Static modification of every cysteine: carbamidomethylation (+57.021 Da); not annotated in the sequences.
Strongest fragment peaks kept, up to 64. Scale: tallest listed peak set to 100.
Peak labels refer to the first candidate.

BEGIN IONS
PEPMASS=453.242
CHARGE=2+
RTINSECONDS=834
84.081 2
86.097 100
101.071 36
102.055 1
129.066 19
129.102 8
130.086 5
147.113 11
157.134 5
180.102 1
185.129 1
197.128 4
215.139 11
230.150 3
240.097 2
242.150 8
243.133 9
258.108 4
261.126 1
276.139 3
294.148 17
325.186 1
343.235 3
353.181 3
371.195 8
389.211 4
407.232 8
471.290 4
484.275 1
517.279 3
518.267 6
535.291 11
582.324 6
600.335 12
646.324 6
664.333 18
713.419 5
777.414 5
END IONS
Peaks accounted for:
y1: 147.113
y4: 535.291
y6: 777.414
y6^2: 389.211
b2: 258.108
b3: 371.195
b4: 484.275
y1-18: 129.102
y1-17: 130.086
y4-64: 471.290
y4-18: 517.279
y4-17: 518.267
y6-64: 713.419
b2-18: 240.097
b3-18: 353.181
a1: 101.071
internal EL-28: 215.139
internal EL: 243.133
internal LM(+15.99): 261.126
Imm-K-17: 84.081
Imm-L/I: 86.097
Imm-E: 102.055
Proposed peptide: QELLM(+15.99)QK (probable); alternatively QELLQM(+15.99)K (outside chance)
These differ by one swap of neighbours.
Chemical formula: C38H68N10O13S
Theoretical neutral mass: 904.4688 Da
Intensity explained: 68%
Species: Homo sapiens
Measured neutral mass: 904.469 Da
Order not shown by the fragments: M5-Q6

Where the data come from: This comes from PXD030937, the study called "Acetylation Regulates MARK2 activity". The biological material was derived from Homo sapiens. Conditions of this sample: strain: 293A; material: immunopurified MARK2 gel band from transfected cells; genotype: MARK2-K82R (kinase inactive) overexpression. Digestion protease: trypsin. Instrument: Q Exactive HF; fragmentation: HCD.